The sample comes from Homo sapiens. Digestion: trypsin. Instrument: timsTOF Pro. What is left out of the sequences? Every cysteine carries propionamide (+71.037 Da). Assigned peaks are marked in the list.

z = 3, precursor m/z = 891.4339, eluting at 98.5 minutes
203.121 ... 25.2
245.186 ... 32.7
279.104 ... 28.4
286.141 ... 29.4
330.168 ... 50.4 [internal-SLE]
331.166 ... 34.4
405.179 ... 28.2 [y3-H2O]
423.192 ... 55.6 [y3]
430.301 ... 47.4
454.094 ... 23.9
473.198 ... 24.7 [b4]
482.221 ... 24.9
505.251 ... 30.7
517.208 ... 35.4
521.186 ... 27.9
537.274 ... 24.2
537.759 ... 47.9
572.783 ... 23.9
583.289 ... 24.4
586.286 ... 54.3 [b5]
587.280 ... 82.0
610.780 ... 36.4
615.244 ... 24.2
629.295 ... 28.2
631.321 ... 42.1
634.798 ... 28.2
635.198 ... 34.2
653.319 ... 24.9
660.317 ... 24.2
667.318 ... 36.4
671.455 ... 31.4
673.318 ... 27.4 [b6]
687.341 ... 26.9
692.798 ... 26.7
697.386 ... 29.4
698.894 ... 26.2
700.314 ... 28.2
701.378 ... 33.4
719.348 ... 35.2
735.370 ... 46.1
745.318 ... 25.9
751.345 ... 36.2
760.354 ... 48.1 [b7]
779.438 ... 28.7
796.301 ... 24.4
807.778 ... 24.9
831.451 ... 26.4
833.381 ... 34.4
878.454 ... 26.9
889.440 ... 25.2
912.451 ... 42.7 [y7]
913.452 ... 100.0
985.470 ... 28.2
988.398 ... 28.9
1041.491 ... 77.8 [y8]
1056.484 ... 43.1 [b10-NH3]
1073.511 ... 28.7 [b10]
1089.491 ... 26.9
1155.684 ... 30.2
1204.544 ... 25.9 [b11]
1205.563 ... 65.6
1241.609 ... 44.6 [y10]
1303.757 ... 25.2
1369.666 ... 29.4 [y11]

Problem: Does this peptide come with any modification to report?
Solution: Yes. To be listed: oxidation on M22.

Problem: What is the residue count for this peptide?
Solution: 23 amino acid residues.

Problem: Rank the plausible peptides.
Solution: TENQISSLEAMVQSIEFTQIEM(+15.99)K - near certain, 99%

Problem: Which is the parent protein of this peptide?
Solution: Charged multivesicular body protein 6 (CHMP6, Q96FZ7), residues 77 to 99.

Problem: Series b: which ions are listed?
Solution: b4, b5, b6, b7, b10 and b11.

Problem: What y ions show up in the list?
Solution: y3, y7, y8, y10 and y11.

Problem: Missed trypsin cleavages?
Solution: No missed sites.